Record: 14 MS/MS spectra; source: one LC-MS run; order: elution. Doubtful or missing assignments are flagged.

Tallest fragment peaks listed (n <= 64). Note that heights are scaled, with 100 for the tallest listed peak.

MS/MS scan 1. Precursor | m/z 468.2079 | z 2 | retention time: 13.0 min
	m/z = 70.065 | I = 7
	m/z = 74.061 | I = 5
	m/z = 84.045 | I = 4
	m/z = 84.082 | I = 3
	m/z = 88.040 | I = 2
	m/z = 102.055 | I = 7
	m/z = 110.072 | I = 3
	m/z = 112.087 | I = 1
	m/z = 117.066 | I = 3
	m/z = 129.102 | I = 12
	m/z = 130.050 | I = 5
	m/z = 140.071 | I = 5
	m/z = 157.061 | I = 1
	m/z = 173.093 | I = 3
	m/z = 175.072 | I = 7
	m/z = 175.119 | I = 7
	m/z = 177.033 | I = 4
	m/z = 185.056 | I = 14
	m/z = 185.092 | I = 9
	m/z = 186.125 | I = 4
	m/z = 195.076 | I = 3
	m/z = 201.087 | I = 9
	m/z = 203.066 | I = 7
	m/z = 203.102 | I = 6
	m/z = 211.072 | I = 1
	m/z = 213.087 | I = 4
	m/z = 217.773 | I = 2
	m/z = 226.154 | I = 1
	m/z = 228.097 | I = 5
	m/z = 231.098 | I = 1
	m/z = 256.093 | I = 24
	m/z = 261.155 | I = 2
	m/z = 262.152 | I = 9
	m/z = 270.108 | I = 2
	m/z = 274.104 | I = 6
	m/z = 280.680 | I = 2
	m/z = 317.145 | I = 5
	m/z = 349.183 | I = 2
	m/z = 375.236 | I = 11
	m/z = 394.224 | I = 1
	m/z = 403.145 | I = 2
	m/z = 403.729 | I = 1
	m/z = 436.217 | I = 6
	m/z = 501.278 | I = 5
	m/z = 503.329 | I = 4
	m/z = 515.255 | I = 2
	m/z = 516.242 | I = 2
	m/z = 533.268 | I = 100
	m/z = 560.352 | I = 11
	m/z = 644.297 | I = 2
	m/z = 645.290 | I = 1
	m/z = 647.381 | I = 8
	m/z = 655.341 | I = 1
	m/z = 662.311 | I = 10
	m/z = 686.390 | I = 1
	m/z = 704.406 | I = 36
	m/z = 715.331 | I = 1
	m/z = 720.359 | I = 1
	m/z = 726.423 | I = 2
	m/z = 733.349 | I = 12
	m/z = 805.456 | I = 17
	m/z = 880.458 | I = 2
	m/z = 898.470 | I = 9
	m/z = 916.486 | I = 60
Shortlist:
1) DSAEPSSSR (prob. 99%)
Modified residues: none | Molecular formula: C35H58N12O18 | Backbone bonds with an ion: 7 of 8 | Observed mass: 934.401 Da
Annotated peaks: immonium P 70.065; immonium E-18 84.045; a1 88.040; immonium E 102.055; immonium R-17 112.087; internal AE-28 173.093; a2 175.072; y1 175.119; b2-18 185.056; internal PS 185.092; internal AE 201.087; b2 203.066; b3-18 256.093; y2 262.152; b3 274.104; y3 349.183; b4 403.145; y4 436.217; y5-18 515.255; y5-17 516.242; y5 533.268; y6-18 644.297; y6-17 645.290; y6 662.311; y7-18 715.331; y7 733.349

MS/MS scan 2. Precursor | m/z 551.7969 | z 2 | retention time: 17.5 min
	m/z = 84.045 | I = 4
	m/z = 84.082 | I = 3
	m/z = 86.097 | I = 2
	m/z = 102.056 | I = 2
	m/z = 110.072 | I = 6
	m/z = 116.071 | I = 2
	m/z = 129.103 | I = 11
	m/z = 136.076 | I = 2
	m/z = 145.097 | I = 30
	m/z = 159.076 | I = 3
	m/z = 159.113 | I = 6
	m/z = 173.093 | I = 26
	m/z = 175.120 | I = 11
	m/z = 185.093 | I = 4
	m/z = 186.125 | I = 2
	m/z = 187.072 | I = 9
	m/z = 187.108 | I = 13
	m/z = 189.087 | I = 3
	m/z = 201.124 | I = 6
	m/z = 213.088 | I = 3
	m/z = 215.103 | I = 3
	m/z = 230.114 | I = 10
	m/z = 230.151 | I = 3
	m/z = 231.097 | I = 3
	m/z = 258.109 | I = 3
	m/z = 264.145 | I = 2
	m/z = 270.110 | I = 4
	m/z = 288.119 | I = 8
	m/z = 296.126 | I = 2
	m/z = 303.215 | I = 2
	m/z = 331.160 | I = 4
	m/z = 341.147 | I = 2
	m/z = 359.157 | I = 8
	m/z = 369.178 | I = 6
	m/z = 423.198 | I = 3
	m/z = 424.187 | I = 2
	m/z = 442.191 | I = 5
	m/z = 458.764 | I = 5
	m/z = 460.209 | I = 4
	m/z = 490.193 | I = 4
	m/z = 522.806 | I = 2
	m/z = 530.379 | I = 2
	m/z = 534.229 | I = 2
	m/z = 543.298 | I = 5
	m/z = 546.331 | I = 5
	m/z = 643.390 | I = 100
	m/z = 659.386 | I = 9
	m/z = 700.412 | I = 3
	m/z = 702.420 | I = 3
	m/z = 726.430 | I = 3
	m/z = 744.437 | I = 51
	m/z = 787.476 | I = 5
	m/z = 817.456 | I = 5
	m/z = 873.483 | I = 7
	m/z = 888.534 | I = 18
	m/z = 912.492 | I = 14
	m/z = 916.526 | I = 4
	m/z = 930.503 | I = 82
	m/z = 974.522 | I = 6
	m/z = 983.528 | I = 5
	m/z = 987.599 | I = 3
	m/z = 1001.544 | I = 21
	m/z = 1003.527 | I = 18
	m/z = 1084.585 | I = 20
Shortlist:
1) TAGETPSGVKR (prob. 99%)
Modified residues: none | Molecular formula: C45H79N15O17 | Backbone bonds with an ion: 7 of 10 | Observed mass: 1101.579 Da
Annotated peaks: immonium E-18 84.045; immonium K-17 84.082; immonium E 102.056; a2 145.097; internal GE-28 159.076; b2 173.093; y1 175.120; internal PS 185.093; internal GE 187.072; internal ET-18 213.088; b3 230.114; internal ET 231.097; internal AGE 258.109; internal GET-18 270.110; internal GET 288.119; y2 303.215; a4 331.160; b4-18 341.147; b4 359.157; b5-18 442.191; b5 460.209; y6 643.390; y7-18 726.430; y7 744.437; y8 873.483; y9-18 912.492; y9 930.503; y10-18 983.528; y10 1001.544

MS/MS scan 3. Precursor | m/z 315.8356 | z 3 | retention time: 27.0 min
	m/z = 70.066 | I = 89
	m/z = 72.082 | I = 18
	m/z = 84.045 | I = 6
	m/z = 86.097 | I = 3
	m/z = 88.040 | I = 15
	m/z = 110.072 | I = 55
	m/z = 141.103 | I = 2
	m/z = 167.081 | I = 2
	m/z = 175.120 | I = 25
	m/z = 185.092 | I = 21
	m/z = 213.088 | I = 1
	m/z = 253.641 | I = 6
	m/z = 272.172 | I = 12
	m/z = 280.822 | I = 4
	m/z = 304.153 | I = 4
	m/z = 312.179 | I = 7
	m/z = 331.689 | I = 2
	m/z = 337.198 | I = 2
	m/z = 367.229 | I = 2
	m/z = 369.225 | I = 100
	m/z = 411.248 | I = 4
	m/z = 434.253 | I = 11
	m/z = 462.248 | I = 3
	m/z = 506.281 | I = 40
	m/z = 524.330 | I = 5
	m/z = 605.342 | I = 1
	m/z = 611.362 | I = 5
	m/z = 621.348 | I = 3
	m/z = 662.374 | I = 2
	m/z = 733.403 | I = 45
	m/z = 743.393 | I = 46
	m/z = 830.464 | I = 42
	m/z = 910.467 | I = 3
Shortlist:
1) DPAGVHPPR (prob. 99%)
Modified residues: none | Molecular formula: C41H64N14O12 | Backbone bonds with an ion: 8 of 8 | Observed mass: 944.485 Da
Annotated peaks: immonium P 70.066; immonium V 72.082; a1 88.040; immonium H 110.072; y1 175.120; a2 185.092; b2 213.088; y4^2+ 253.641; y2 272.172; y6^2+ 331.689; y3 369.225; internal PAGVH 462.248; y4 506.281; y5 605.342; y6 662.374; y7 733.403; y8 830.464

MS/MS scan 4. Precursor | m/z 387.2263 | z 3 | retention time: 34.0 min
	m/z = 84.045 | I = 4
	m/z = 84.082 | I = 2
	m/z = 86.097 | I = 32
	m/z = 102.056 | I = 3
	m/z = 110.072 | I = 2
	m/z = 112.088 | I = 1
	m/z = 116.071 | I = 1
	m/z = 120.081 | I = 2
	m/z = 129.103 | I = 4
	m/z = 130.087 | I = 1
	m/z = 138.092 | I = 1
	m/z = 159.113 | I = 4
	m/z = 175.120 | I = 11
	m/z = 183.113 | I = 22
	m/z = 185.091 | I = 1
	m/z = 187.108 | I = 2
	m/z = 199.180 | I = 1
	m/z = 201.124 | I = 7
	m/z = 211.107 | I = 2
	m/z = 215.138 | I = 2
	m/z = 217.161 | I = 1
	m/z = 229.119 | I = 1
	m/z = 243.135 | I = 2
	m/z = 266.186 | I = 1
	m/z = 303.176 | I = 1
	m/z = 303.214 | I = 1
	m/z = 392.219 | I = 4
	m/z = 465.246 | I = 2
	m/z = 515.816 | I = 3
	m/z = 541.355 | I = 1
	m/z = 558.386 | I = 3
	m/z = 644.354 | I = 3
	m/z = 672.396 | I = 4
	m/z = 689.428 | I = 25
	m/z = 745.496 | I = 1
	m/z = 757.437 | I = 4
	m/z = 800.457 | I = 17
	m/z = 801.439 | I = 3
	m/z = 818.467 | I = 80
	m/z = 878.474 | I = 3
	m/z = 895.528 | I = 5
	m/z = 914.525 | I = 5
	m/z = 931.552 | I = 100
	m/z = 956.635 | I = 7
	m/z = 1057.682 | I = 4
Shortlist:
1) EVIEMVRKR (prob. 99%)
Modified residues: none | Molecular formula: C49H90N16O14S | Backbone bonds with an ion: 7 of 8 | Observed mass: 1158.657 Da
Annotated peaks: immonium E-18 84.045; immonium K-17 84.082; immonium L/I 86.097; a1 102.056; immonium R-17 112.088; y1 175.120; a2 201.124; b2-18 211.107; internal IE-28 215.138; b2 229.119; internal IE 243.135; y2 303.214; y8^2+ 515.816; y4-17 541.355; y4 558.386; y5-17 672.396; y5 689.428; y6-18 800.457; y6-17 801.439; y6 818.467; y7-17 914.525; y7 931.552

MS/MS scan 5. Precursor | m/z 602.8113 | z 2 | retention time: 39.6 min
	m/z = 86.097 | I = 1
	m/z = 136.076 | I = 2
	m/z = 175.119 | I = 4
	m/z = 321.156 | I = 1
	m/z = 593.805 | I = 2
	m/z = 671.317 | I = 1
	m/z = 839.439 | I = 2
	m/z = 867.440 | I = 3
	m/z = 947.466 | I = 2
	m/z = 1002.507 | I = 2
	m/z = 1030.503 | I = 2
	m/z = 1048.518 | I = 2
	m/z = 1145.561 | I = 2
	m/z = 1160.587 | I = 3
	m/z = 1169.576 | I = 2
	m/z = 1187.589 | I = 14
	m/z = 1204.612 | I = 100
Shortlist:
1) RTYYSPVYR (prob. 90%)
Modified residues: none | Molecular formula: C56H81N15O15 | Backbone bonds with an ion: 5 of 8 | Observed mass: 1203.608 Da
Annotated peaks: immonium Y 136.076; y1 175.119; y2-17 321.156; precursor-18^2+ 593.805; b5 671.317; a7 839.439; b7 867.440; y7 947.466; a8 1002.507; b8 1030.503; y8 1048.518; precursor 1204.612

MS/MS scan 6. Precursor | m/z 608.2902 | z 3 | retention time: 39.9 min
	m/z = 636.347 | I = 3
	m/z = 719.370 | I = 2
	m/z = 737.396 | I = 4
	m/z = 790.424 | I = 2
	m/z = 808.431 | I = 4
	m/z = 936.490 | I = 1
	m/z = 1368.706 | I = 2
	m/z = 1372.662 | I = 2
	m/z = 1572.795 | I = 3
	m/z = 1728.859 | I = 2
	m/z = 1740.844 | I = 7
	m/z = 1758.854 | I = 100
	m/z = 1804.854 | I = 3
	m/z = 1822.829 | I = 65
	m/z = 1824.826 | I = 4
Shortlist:
1) [+42.0106]-STRSVSSSSYRRM[+15.9949]FGG (prob. 60%)
2) another sequence or form (prob. 40%)
Observed mass: 1821.849 Da
Annotated peaks: y13-64 1372.662

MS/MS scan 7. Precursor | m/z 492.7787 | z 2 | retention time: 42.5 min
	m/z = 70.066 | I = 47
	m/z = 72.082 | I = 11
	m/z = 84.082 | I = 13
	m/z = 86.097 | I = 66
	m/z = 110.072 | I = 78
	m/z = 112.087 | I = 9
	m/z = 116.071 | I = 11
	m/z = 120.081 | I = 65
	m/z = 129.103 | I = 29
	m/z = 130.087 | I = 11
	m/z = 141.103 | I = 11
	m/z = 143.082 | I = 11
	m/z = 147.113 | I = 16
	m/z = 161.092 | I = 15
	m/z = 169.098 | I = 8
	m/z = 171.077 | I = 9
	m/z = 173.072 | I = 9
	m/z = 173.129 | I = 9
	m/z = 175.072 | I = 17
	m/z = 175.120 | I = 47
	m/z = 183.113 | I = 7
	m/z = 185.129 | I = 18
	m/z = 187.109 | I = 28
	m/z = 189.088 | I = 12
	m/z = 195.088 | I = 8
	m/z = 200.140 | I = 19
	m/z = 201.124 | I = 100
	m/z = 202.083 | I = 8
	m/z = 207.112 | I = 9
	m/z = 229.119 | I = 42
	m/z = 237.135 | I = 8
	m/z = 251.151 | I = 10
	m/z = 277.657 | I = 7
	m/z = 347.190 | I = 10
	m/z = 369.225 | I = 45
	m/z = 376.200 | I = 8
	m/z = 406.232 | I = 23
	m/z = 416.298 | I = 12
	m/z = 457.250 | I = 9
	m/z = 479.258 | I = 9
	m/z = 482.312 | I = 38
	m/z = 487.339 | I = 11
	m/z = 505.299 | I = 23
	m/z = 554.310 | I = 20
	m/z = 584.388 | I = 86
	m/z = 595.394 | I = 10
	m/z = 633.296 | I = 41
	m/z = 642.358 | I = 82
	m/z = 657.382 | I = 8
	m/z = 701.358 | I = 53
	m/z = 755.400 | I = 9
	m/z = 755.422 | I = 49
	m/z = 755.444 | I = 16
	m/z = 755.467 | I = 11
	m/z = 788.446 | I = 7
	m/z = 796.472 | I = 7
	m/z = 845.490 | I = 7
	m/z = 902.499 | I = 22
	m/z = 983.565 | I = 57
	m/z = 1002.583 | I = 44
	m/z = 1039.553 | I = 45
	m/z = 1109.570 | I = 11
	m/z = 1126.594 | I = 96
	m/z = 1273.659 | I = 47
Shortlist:
1) STSNIIPPR (prob. 99%)
Modified residues: none | Molecular formula: C42H73N13O14 | Backbone bonds with an ion: 5 of 8 | Observed mass: 983.543 Da
Annotated peaks: immonium P 70.066; immonium L/I 86.097; immonium R-17 112.087; a2 161.092; b2-18 171.077; y1 175.120; b2 189.088; y3 369.225; y4 482.312; y5 595.394; y7 796.472

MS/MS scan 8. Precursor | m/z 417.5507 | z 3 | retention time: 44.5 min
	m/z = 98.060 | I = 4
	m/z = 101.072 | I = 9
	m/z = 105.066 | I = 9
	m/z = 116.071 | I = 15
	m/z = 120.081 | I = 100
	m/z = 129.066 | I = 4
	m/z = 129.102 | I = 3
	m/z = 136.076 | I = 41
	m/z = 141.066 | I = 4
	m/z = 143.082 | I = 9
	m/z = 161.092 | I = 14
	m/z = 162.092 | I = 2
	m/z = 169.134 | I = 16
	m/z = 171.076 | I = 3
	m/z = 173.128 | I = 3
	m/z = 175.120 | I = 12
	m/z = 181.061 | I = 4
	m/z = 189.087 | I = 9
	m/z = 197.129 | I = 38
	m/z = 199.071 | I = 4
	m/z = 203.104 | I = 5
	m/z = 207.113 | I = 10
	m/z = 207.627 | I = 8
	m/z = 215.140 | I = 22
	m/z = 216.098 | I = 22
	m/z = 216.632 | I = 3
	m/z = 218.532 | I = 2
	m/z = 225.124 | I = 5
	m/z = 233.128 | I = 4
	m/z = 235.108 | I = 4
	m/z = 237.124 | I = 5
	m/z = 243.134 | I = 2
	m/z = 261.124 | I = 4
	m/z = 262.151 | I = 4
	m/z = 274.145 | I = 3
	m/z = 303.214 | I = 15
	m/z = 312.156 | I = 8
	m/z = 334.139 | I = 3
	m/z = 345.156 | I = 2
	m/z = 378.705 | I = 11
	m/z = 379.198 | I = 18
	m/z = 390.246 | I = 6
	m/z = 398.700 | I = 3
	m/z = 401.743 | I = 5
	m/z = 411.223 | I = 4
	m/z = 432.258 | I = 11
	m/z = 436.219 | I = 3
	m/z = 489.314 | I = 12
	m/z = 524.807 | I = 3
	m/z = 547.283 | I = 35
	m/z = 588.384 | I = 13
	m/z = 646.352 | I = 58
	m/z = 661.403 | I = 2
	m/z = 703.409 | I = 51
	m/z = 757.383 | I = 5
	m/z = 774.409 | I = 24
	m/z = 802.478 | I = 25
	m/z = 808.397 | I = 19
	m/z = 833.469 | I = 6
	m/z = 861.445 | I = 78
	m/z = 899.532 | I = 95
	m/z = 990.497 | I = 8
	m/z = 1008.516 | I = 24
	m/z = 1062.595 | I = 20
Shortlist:
1) ELFSQVDEKR (prob. 99%)
Modified residues: none | Molecular formula: C54H87N15O19 | Backbone bonds with an ion: 8 of 9 | Observed mass: 1249.630 Da
Annotated peaks: immonium Q 101.072; immonium F 120.081; y1 175.120; internal FS-28 207.113; y3-18^2+ 207.627; a2 215.140; internal SQ 216.098; y3^2+ 216.632; b2-18 225.124; internal FS 235.108; b2 243.134; y4^2+ 274.145; y2 303.214; y6-18^2+ 378.705; y6-17^2+ 379.198; y3 432.258; y4 547.283; y5 646.352; y6-17 757.383; y6 774.409; y7 861.445; y8-18 990.497; y8 1008.516
Likely interfering peptide: STYPVDVVKSR [z=3] - b2 189.087; y2 262.151; y3 390.246; y4 489.314; y5 588.384; y6 703.409; y7 802.478; y8 899.532; y9 1062.595

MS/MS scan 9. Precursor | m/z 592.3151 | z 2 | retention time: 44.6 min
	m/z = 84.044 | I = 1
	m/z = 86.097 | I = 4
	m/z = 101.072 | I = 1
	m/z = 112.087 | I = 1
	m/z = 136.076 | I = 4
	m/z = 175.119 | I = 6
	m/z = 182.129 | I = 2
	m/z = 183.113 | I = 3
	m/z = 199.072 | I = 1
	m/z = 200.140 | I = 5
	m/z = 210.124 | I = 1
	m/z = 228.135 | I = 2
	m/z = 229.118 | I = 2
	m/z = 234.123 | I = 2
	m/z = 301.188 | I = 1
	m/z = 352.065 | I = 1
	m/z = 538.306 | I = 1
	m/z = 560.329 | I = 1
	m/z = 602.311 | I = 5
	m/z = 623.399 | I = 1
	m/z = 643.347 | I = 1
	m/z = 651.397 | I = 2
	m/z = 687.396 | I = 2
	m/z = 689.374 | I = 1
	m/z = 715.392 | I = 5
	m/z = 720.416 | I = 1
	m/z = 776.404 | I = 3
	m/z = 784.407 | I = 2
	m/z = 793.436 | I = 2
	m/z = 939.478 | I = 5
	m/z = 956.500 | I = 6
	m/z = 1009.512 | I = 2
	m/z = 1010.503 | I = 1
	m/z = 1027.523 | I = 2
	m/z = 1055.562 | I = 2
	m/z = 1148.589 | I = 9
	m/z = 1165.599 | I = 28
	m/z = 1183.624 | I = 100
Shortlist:
1) QVYSEFVRR (prob. 99%)
Modified residues: none | Molecular formula: C53H82N16O15 | Backbone bonds with an ion: 4 of 8 | Observed mass: 1182.616 Da
Annotated peaks: immonium E-18 84.044; a1 101.072; immonium R-17 112.087; immonium Y 136.076; y1 175.119; a2 200.140; b2-18 210.124; b2 228.135; y4-17 560.329; y5-17 689.374; y6-17 776.404; y6 793.436; y7-17 939.478; y7 956.500; b8 1009.512; y8 1055.562; precursor 1183.624

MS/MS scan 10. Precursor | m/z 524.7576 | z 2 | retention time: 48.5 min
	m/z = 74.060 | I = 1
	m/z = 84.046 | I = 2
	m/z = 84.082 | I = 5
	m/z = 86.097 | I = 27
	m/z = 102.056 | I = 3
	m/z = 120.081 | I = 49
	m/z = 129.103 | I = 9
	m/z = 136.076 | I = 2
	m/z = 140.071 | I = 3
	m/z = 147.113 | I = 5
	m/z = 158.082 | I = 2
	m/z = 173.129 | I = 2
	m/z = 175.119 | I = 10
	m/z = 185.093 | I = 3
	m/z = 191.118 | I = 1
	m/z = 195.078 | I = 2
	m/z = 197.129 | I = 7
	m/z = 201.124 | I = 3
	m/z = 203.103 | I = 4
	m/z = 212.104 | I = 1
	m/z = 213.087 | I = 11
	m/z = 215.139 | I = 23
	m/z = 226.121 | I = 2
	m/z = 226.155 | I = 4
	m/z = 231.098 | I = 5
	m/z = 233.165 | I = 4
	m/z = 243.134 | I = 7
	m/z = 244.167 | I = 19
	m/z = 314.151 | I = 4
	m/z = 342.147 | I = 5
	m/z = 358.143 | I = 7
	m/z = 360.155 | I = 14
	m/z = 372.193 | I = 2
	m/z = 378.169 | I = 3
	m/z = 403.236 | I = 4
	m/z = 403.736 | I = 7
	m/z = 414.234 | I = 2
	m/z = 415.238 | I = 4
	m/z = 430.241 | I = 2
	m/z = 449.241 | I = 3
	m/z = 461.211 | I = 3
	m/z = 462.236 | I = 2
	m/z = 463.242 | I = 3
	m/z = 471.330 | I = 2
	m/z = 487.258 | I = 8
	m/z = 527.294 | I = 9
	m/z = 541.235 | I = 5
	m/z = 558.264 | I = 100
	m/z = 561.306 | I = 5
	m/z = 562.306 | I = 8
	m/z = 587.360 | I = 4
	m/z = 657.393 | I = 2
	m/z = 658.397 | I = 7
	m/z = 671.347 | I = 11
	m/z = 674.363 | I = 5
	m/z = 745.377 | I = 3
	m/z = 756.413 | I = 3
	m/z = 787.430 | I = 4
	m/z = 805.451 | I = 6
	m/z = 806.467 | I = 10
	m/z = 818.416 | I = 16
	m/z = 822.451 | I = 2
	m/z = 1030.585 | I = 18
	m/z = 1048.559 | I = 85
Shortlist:
1) ETFLPNGDR (prob. 99%)
Modified residues: none | Molecular formula: C45H69N13O16 | Backbone bonds with an ion: 5 of 8 | Observed mass: 1047.501 Da
Annotated peaks: immonium T 74.060; immonium E-18 84.046; immonium L/I 86.097; a1 102.056; immonium F 120.081; y1 175.119; a2 203.103; internal PN 212.104; b2-18 213.087; b2 231.098; b3-18 360.155; b3 378.169; y4 461.211; y5-17 541.235; y5 558.264; y6 671.347; y7 818.416

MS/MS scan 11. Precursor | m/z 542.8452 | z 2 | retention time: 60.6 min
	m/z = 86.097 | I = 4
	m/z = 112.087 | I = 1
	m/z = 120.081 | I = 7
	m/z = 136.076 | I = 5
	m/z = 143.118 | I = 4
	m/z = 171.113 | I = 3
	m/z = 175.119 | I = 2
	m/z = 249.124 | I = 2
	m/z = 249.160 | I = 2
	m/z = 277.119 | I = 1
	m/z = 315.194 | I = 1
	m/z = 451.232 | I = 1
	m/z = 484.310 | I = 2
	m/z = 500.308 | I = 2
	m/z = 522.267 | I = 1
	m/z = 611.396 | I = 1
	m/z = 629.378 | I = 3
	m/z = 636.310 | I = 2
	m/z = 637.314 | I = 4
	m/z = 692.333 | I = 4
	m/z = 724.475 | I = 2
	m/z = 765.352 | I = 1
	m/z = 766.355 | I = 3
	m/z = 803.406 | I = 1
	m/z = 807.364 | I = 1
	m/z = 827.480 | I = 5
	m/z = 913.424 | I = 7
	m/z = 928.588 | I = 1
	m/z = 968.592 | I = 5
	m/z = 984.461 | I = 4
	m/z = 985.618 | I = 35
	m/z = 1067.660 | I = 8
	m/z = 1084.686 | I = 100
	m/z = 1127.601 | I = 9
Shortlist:
1) RIVELISRV (prob. 90%)
Modified residues: none | Molecular formula: C48H89N15O13 | Backbone bonds with an ion: 4 of 8 | Observed mass: 1083.676 Da
Annotated peaks: immonium L/I 86.097; immonium R-17 112.087; b8^2+ 484.310; b5 611.396; b6 724.475; y8 928.588; precursor 1084.686
Likely interfering peptide: VAFENAFER [z=2] - b2 171.113; y1 175.119; y3 451.232; y4 522.267; y5 636.310; y6 765.352

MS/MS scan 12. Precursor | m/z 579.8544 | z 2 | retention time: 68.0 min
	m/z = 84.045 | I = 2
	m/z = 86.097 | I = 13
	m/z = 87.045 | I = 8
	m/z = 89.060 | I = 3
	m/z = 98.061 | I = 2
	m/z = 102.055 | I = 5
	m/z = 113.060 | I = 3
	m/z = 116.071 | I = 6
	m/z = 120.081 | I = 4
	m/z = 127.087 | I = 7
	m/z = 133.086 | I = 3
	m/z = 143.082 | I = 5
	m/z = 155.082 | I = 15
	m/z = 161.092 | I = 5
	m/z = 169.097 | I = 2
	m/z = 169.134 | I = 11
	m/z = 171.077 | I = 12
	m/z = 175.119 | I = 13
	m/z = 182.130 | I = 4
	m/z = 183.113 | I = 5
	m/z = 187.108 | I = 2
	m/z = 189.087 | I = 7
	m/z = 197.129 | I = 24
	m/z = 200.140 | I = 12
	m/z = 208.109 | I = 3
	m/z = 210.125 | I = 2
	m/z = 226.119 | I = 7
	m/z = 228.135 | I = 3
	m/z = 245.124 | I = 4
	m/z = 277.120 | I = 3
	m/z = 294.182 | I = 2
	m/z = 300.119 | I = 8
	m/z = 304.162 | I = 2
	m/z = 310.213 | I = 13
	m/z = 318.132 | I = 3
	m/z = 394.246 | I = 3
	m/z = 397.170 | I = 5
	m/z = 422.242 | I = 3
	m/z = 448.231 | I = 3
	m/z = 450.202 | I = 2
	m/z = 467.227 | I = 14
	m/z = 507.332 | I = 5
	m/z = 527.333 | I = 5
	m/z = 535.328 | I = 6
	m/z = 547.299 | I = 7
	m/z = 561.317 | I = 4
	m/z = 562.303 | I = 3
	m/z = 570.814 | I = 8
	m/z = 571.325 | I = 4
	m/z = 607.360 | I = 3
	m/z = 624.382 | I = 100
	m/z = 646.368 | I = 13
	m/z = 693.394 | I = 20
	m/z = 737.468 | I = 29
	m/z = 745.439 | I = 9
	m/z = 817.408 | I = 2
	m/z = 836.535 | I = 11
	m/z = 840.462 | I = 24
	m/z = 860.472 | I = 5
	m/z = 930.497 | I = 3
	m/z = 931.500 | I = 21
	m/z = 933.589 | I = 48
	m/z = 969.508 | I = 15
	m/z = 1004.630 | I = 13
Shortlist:
1) GPAPVLPPAALR (prob. 99%)
Modified residues: none | Molecular formula: C54H91N15O13 | Backbone bonds with an ion: 7 of 11 | Observed mass: 1157.694 Da
Annotated peaks: immonium L/I 86.097; a2 127.087; internal AA 143.082; b2 155.082; internal PA 169.097; internal PV-28 169.134; y1 175.119; internal PV 197.129; b3-18 208.109; b3 226.119; internal PVL 310.213; a5 394.246; b5 422.242; a6 507.332; y5 527.333; b6 535.328; y6-17 607.360; y6 624.382; y7 737.468; y8 836.535; y9 933.589; y10 1004.630

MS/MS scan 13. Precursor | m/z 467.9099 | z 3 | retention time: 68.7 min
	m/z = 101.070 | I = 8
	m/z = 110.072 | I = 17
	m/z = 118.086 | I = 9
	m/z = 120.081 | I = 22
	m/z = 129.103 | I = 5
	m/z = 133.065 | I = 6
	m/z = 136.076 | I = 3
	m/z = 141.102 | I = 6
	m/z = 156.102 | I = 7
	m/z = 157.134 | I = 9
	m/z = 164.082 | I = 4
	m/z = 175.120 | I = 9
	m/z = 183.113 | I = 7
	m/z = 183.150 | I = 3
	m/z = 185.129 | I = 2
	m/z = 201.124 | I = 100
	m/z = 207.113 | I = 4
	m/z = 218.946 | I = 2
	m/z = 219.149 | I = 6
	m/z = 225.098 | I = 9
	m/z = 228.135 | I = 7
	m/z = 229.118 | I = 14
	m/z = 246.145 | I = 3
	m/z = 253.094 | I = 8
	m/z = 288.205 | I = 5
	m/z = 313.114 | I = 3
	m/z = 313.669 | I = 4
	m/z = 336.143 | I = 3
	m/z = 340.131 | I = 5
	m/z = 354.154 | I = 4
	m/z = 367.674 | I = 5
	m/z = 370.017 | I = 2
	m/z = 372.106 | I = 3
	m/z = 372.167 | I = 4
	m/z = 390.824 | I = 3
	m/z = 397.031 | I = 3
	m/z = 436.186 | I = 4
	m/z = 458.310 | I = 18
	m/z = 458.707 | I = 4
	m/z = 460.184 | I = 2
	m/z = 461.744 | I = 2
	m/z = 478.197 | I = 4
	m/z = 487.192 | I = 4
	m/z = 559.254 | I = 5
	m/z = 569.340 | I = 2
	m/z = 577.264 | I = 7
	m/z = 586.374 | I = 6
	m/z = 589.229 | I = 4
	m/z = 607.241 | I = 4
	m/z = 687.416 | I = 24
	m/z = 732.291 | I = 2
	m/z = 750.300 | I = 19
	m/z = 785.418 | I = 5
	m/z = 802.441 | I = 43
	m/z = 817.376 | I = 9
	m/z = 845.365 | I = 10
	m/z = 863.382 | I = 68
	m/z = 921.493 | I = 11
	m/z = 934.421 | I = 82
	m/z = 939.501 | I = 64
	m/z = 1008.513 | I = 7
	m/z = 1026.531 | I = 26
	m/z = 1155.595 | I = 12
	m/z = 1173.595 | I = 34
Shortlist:
1) DIFSHDTQGLLR (prob. 99%)
Modified residues: none | Molecular formula: C61H96N18O20 | Backbone bonds with an ion: 9 of 11 | Observed mass: 1400.708 Da
Annotated peaks: immonium Q 101.070; immonium H 110.072; immonium F 120.081; y1 175.120; a2 201.124; internal SH 225.098; b2 229.118; internal HD 253.094; y2 288.205; internal FSH-18 354.154; internal FSH 372.167; y4 458.310; y8-17^2+ 461.744; internal FSHD 487.192; y5-17 569.340; y5 586.374; y6 687.416; y7-17 785.418; y7 802.441; y8-18 921.493; y8 939.501; y9-18 1008.513; y9 1026.531; y10-18 1155.595; y10 1173.595

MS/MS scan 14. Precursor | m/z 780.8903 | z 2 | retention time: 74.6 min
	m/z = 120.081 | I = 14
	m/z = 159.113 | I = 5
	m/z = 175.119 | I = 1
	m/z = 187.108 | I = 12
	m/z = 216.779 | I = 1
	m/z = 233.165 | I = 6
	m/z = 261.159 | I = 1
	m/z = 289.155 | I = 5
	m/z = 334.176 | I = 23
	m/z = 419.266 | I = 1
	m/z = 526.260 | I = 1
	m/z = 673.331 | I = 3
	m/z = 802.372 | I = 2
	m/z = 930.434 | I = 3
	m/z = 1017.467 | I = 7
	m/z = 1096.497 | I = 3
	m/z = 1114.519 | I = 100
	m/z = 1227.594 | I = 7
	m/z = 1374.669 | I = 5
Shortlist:
1) SVFIPSQEFSTYR (prob. 99%)
Modified residues: none | Molecular formula: C72H105N17O22 | Backbone bonds with an ion: 9 of 12 | Observed mass: 1559.766 Da
Annotated peaks: immonium F 120.081; a2 159.113; y1 175.119; b2 187.108; internal FI-28 233.165; internal FI 261.159; b3 334.176; y4 526.260; y5 673.331; y6 802.372; y7 930.434; y8 1017.467; y9-18 1096.497; y9 1114.519; y10 1227.594; y11 1374.669

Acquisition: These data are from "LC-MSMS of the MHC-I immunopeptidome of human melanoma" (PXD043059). The sample is from Homo sapiens. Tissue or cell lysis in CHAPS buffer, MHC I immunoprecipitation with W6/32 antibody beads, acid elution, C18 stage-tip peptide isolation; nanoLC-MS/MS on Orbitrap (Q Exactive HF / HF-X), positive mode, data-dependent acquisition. Experimental condition: extract: MHC class I immunoprecipitated peptides. No protease was used to prepare these peptides.